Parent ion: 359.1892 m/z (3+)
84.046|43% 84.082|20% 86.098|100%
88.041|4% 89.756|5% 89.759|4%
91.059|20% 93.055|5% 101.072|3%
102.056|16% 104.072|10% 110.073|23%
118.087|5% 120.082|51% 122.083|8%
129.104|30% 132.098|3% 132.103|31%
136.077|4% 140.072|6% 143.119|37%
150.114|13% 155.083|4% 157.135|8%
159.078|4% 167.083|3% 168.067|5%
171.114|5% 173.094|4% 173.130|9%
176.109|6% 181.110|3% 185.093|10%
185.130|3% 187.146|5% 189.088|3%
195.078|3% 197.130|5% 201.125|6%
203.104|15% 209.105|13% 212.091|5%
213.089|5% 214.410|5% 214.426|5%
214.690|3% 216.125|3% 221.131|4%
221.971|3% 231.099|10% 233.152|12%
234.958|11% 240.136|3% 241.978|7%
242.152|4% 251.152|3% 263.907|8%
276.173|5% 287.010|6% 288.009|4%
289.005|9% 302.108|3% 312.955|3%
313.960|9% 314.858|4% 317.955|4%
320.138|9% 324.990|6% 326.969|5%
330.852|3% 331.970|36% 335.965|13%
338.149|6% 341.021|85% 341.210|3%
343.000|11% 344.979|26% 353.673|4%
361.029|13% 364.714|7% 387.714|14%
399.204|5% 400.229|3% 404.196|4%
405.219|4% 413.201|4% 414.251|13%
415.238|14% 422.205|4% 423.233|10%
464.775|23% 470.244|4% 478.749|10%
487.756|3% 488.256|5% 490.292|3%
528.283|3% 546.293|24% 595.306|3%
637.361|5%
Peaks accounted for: 132.10 y(1) +L; 233.15 y(2) +T; 490.29 y(4) +KE; 637.36 y(5) +F; 387.71 y(6)^2+ +H; 423.23 y(7)^2+ +A; 487.76 y(8)^2+ +E; 231.10 b(2) +TE; 422.21 b(7)^2+; 478.75 y(8)-H2O^2+; 213.09 b(2)-H2O; 413.20 b(7)-H2O^2+; 203.10 a(2); 320.14 internal EAH-H2O; 338.15 internal EAH; 405.22 internal FKE; 84.05 E-H2O immonium; 84.08 K-NH3 immonium; 86.10 L/I immonium; 102.06 E immonium; 110.07 H immonium; 120.08 F immonium
Candidate: TEAHFKETL
Probability: 0.99
Explained intensity: 37%; Backbone bonds with an ion: 7 of 8; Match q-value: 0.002; Protein: G2/mitotic-specific cyclin-B3 (CCNB3, Q8WWL7); Residues: 852-860; Order not fixed by the main ion series: K6-E7

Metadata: The origin of the sample is Homo sapiens. The study examines how knocking out single genes of the HLA class I antigen processing and presentation machinery (B2M, TAP1, TAP2, TAPBP, IRF2, PDIA3, ERAP1, GANAB, SPPL3, CANX, CALR) in isogenic HAP1 cells changes the presented immunopeptidome compared with wild type cells. Three biological replicates per clone were immunoprecipitated for HLA-I peptides and measured by DDA and DIA, alongside shotgun proteomics. The sample: strain: HAP1; material: cultured cells; extract: HLA class I immunopeptides (W6/32 immunoprecipitation). Protease digestion: not performed. Measured on Q Exactive HF (HCD).